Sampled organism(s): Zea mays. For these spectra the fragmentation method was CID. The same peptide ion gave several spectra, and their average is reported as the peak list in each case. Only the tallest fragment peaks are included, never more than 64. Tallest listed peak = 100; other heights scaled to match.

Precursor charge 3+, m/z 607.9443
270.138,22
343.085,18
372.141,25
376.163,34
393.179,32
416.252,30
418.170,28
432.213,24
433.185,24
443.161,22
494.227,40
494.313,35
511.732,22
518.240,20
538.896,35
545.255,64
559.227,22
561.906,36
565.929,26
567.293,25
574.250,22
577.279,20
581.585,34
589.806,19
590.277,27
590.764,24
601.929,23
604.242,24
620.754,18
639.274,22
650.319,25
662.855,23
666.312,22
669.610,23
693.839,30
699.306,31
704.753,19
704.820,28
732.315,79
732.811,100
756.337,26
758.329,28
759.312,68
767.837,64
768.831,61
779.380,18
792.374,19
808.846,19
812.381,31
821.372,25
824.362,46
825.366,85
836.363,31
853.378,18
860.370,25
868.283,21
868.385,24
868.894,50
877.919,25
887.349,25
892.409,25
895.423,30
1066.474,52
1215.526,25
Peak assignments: {"393.179": "y3+", "494.227": "y4+", "756.337": "y6+", "639.274": "y12++", "732.315": "y14++", "767.837": "y15++", "545.255": "b6+", "824.362": "b9+", "895.423": "b10+", "1066.474": "b12+", "376.163": "y3-NH3+", "853.378": "y7-NH3+", "759.312": "y15-NH3++", "270.138": "b3-H2O+", "601.929": "prec-H2O+++", "732.811": "y14++ isotope"}
Proposed peptides:
1) SSLAGEHAAAGNFDTAM[Oxidation]R | high
Calculated monoisotopic mass: 1820.8112 Da
Share of listed intensity explained: 35%
Bonds covered: 8 of 17
Residues the ladder does not order: S1-L3, G5-E6, H7-A9, G11-N12, F13-D14, A16-R18